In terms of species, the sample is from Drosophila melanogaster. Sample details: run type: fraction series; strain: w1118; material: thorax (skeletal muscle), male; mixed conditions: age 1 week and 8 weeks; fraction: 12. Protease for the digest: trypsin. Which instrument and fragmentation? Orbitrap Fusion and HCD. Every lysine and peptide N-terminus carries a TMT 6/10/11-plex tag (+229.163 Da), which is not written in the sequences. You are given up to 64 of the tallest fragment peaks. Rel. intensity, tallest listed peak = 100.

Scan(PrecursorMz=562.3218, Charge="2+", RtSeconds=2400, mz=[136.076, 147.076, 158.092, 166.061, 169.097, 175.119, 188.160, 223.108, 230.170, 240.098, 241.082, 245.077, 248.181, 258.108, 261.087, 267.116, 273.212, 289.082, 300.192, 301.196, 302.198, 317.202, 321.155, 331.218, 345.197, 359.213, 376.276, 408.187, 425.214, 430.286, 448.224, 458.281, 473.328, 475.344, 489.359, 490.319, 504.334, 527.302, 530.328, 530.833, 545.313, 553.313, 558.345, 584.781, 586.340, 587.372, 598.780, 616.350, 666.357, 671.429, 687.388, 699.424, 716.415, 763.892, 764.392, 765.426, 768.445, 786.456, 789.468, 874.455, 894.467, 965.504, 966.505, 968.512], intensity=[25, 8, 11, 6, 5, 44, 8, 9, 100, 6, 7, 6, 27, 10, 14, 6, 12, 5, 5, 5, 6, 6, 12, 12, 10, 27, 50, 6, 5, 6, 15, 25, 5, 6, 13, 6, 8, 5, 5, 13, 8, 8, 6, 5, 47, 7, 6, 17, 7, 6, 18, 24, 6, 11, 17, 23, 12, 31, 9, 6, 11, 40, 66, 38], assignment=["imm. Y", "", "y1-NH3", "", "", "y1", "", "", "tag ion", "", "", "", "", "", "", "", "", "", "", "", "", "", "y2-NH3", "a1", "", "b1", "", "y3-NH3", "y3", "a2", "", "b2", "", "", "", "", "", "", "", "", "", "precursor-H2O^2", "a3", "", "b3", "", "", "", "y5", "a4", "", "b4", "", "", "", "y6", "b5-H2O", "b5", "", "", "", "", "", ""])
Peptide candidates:
  EVQLSYR | 0.99
Mods: only the fixed ones | Molecular formula: C47[13C]4H83N12[15N]O15 | Calculated mass: 1122.6236 Da | Cleavages seen: 6 of 6 | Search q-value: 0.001 | From protein: LD42916p (Dmel\CG7806, Q9VLP5) | Position in protein: 1244-1250 | Protein's organism: Drosophila melanogaster | Residues whose order the peaks leave open: none